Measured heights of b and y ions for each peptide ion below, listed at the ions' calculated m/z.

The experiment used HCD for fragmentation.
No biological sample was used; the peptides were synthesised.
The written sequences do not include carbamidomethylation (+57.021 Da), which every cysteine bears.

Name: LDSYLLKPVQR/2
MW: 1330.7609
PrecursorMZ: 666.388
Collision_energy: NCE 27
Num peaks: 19
175.1190 14 y1
229.1183 14 b2
303.1775 4 y2
316.1503 16 b3
427.2845 12 y7^2+
479.2137 27 b4
499.2987 100 y4
508.8162 20 y8^2+
552.3322 94 y9^2+
592.2977 31 b5
609.8457 22 y10^2+
627.3937 71 y5
705.3818 14 b6
740.4777 75 y6
833.4767 2 b7
853.5618 33 y7
1016.6251 4 y8
1103.6571 8 y9
1157.6565 2 b10

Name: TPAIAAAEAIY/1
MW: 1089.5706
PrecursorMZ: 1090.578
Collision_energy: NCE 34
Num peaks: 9
199.1077 26 b2
270.1448 100 b3
295.1652 2 y2
383.2289 41 b4
454.2660 37 b5
525.3031 26 b6
596.3402 17 b7
725.3828 14 b8
796.4199 5 b9

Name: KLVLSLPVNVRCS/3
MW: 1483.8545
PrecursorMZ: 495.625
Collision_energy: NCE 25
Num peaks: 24
106.0499 3 y1
261.1287 1 y4^2+
266.0805 2 y2
318.1501 4 y5^2+
327.7311 2 b6^2+
341.2547 1 b3
376.2574 23 b7^2+
416.2107 100 y7^2+
422.1816 11 y3
425.7917 1 b8^2+
454.3388 4 b4
472.7527 4 y8^2+
482.8131 2 b9^2+
521.2501 11 y4
541.3708 18 b5
610.3979 2 b11^2+
635.2930 63 y5
654.4549 77 b6
690.4132 2 b12^2+
734.3614 13 y6
751.5076 2 b7
831.4141 19 y7
850.5760 4 b8
964.6190 2 b9

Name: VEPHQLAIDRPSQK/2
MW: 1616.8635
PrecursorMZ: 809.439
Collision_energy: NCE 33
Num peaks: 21
229.1183 6 b2
459.2562 5 y4
463.2299 5 b4
578.3276 3 y10^2+
591.2885 6 b5
615.3573 11 y5
646.8571 20 y11^2+
695.3835 100 y12^2+
704.3726 4 b6
730.3842 8 y6
736.3862 1 b13^2+
759.9048 3 y13^2+
775.4097 5 b7
843.4683 10 y7
914.5054 20 y8
1003.5208 2 b9
1027.5895 26 y9
1155.6481 26 y10
1159.6218 1 b10
1292.7069 5 y11
1389.7598 6 y12

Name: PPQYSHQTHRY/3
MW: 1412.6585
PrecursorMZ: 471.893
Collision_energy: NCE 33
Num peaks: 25
182.0812 2 y1
195.1128 3 b2
238.1242 4 y3^2+
323.1714 4 b3
338.1823 18 y2
352.6774 3 y5^2+
355.6665 5 b6^2+
419.6957 6 b7^2+
421.2068 17 y6^2+
464.7228 14 y7^2+
470.2196 4 b8^2+
475.2412 30 y3
486.2347 10 b4
538.7490 3 b9^2+
546.2545 30 y8^2+
573.2667 18 b5
576.2889 74 y4
610.2838 23 y9^2+
658.8102 100 y10^2+
704.3475 62 y5
710.3256 19 b6
841.4064 22 y6
928.4384 44 y7
1091.5017 34 y8
1219.5603 4 y9

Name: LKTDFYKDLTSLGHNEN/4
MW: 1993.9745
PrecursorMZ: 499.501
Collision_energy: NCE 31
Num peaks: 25
133.0608 75 y1
229.6341 2 b4^2+
242.1863 64 b2
303.1683 4 b5^2+
342.1590 9 y6^2+
343.2340 11 b3
376.1463 9 y3
458.2609 34 b4
506.2609 34 b8^2+
513.2052 9 y4
540.6191 6 b14^3+
562.8030 49 b9^2+
570.2267 100 y5
578.6334 21 b15^3+
605.3293 25 b5
613.3268 19 b10^2+
621.6476 15 b16^3+
656.8428 30 b11^2+
683.3107 26 y6
713.3848 4 b12^2+
741.8956 6 b13^2+
768.3926 32 b6
770.3428 34 y7
896.4876 8 b7
1011.5146 8 b8

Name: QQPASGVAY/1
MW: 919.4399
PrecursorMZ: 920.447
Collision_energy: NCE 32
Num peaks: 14
182.0812 6 y1
253.1183 23 y2
257.1244 61 b2
352.1867 2 y3
354.1772 12 b3
409.2082 1 y4
425.2143 7 b4
496.2402 8 y5
512.2463 3 b5
567.2773 2 y6
569.2678 7 b6
664.3301 100 y7
668.3362 10 b7
739.3734 7 b8

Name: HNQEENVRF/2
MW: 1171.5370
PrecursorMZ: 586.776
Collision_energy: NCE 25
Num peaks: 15
166.0863 6 y1
252.1091 56 b2
322.1874 4 y2
380.1677 6 b3
504.2363 24 b8^2+
509.2103 8 b4
518.2463 10 y8^2+
535.2987 8 y4
638.2529 6 b5
664.3413 16 y5
752.2958 5 b6
793.3839 25 y6
851.3642 6 b7
921.4424 76 y7
1035.4854 100 y8

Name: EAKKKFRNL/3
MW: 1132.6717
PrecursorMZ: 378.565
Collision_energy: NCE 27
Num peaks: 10
132.1019 9 y1
339.2083 9 y5^2+
402.2459 17 y3
403.2558 17 y6^2+
444.7743 21 b7^2+
467.3033 17 y7^2+
501.7958 100 b8^2+
502.8218 31 y8^2+
549.3143 72 y4
677.4093 22 y5